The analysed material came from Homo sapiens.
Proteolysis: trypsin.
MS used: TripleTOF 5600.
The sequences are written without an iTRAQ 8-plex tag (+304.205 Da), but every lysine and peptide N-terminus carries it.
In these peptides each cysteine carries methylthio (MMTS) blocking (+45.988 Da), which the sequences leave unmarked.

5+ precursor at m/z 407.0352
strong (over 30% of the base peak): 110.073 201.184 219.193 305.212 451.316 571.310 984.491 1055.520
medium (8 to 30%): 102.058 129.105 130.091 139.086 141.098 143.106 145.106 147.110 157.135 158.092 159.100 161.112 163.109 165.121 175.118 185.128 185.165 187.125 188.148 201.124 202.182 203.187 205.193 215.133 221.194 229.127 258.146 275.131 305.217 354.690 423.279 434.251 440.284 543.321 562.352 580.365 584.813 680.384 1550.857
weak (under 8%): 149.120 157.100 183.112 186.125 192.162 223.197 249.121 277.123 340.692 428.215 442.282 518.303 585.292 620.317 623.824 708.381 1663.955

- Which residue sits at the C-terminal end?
  Residue: lysine (K).

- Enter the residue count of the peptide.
  Length: 12 residues.

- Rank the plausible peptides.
  1. EHHFEAIALVEK (99%)

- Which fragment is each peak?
  y1 (451.316), y2 (580.365), b1 (434.251), b2 (571.310), b3 (708.381), b3²⁺ (354.690), b5 (984.491), b6 (1055.520), b7²⁺ (584.813), b8²⁺ (620.317), y2-H2O (562.352), y5-H2O²⁺ (423.279), a2 (543.321), a3 (680.384), internal AI (185.128), imm(H) (110.073), intact tag (305.212)

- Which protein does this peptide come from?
  Aflatoxin B1 aldehyde reductase member 2 (AKR7A2, O43488), residues 267 to 278.

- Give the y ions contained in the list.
  y1 and y2.

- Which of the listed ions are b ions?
  b1, b2, b3, b5, b6, b7 and b8.

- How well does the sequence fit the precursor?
  Calculated m/z: 407.0355; error: -0.7 ppm.